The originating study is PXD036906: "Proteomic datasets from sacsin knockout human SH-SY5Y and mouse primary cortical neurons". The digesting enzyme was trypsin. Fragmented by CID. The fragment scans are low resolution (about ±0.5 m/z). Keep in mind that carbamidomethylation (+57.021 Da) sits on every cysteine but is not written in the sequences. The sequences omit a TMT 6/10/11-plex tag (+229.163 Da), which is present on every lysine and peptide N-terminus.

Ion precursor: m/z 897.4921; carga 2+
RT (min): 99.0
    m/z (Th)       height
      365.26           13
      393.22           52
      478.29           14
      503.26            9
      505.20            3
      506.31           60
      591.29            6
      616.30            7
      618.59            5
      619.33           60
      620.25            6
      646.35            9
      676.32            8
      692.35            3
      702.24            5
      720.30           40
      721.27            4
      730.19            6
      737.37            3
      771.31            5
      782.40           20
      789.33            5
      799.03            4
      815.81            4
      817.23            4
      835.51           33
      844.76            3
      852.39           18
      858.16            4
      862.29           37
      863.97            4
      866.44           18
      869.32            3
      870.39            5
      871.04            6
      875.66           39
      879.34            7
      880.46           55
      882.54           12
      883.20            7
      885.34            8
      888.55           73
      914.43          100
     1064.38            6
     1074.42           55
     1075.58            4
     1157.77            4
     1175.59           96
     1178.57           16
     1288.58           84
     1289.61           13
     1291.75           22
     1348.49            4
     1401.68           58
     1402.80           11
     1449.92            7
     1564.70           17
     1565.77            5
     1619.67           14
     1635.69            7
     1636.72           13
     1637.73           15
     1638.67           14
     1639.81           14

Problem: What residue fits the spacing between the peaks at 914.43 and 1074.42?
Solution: The interval measures 159.99 and matches cysteine (C) with carbamidomethylation, residue mass 160.03.

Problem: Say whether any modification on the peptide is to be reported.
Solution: No, none.

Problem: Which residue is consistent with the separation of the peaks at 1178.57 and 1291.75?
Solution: Spacing 113.18 -> leucine or isoleucine (L/I), residue mass 113.08.

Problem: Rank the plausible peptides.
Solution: YILTCPSNLGTGLR
Estimated probability: 99%
Close rivals: nothing close

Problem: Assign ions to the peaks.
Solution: 914.43 is y_9, 1175.59 is y_11, 1288.58 is y_12, 888.55 is precursor-H2O++, 506.31 is b_2, 619.33 is b_3, 1401.68 is y_13, 1074.42 is y_10, 880.46 is b_5, 393.22 is b_1, 720.30 is b_4, 862.29 is b_5-H2O, 1291.75 is b_9, 852.39 is a_5, 1178.57 is b_8, 478.29 is a_2, 1619.67 is b_13, 1289.61 is y_12 iso1, 365.26 is a_1, 1402.80 is y_13 iso1, 503.26 is y_5, 616.30 is y_6, 1449.92 is b_11, 1064.38 is b_7, 591.29 is a_3, 730.19 is y_7, 620.25 is b_3 iso1, 702.24 is b_4-H2O, 721.27 is b_4 iso1, 1075.58 is y_10 iso1, 817.23 is y_8, 1348.49 is b_10

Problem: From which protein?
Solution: Creatine kinase S-type, mitochondrial (Ckmt2, Q6P8J7), residues 313 to 326; number of other genes with the same peptide: 2.

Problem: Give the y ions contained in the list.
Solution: y5, y6, y7, y8, y9, y10, y11, y12 and y13.

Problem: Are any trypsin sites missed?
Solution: Count: 0.